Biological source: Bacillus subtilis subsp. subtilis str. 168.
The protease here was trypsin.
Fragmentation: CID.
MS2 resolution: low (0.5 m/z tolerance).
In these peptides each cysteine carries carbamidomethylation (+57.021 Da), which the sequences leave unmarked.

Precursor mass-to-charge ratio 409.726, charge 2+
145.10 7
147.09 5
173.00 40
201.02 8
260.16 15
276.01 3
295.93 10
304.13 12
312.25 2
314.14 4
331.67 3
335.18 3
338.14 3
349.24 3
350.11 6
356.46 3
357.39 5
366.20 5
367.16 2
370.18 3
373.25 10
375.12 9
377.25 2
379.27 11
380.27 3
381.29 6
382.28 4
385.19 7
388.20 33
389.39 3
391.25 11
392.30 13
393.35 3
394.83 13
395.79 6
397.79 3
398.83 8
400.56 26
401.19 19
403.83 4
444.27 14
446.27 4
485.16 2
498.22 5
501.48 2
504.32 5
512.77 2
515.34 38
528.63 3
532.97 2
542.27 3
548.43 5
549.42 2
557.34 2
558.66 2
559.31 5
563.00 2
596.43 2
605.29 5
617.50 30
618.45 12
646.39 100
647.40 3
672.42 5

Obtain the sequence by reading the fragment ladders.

The precursor sits at m/z 409.726 with charge 2+, so the neutral mass is 817.437 Da.

Reading from the C-terminal end, the y series starts at water plus a proton (19.018):
y1 147.09: +128.07 = K/Q
y2 260.16: +113.07 = L/I
y3 373.25: +113.09 = L/I
y4 444.27: +71.02 = A
y5 515.34: +71.07 = A
y6 646.39: +131.05 = M
From the last y ion to the whole peptide (MH+): 172.05 = a gap that fits A + T, or D + G (order open)

With a proton (1.007) as the starting point, the b ladder from the N-terminus reads:
b 173.00: +171.99 = a gap that fits A + T, or D + G (order open)
b 304.13: +131.13 = M
b 375.12: +70.99 = A
b 559.31: +184.19 = a gap that fits A + L/I, or P + S (order open)
Interval from the last b ion to the full peptide (MH+ less H2O): 241.12 = a gap that fits K/Q + L/I (order open)

Together the steps give [171.99 Da]MAALL(K/Q), with each open stretch written as its mass. L = Leu or Ile.

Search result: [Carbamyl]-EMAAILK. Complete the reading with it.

171.99: [Carbamyl]-E, 172.048 by calculation
Total: 817.437 Da calculated, 817.437 Da from the precursor.

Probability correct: 90%
Labelled peaks:
646.39  y6
173.00  b1
515.34  y5
400.56  precursor-H2O^2+
260.16  y2
444.27  y4
304.13  b2
373.25  y3
375.12  b3
145.10  a1
147.09  y1
559.31  b5
276.01  a2
647.40  y6 isotope